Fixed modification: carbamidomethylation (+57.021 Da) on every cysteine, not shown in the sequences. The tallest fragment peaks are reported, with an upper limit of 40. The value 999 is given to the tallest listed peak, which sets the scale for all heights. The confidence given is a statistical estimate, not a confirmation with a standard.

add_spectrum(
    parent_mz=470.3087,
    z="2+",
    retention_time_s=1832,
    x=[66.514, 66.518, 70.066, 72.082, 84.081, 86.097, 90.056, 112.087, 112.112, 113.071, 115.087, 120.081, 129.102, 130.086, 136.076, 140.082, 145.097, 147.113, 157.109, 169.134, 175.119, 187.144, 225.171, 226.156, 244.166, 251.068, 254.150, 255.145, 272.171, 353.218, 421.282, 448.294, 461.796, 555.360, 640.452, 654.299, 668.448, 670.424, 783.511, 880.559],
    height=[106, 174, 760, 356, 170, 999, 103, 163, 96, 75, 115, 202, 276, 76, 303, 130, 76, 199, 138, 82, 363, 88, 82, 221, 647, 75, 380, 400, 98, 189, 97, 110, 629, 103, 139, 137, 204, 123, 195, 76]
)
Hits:
#1 RLALTIPR (confidence 0.99)
Modifications: none | Chemical formula: C42H78N14O10 | Calculated monoisotopic mass: 938.6025 Da | Share of listed intensity explained: 48% | Organism: Myxococcus xanthus
Fragment matches: imm. P at 70.07, imm. L/I at 86.10, imm. R-NH3 at 112.09, y1-H2O+ at 157.11, y1+ at 175.12, y2-NH3+ at 255.15, y2+ at 272.17, prec-NH3++ at 461.80, b5+ at 555.36, a6+ at 640.45, b6+ at 668.45, y6+ at 670.42, y7+ at 783.51

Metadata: Sample organism: Myxococcus xanthus DK 1622. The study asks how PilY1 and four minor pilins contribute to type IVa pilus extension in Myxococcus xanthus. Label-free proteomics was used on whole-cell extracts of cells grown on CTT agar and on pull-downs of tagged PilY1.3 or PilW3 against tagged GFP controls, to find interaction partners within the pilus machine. Experimental condition: strain: DK1622 derivative. Protein digestion was performed with trypsin. These spectra were measured on Q Exactive.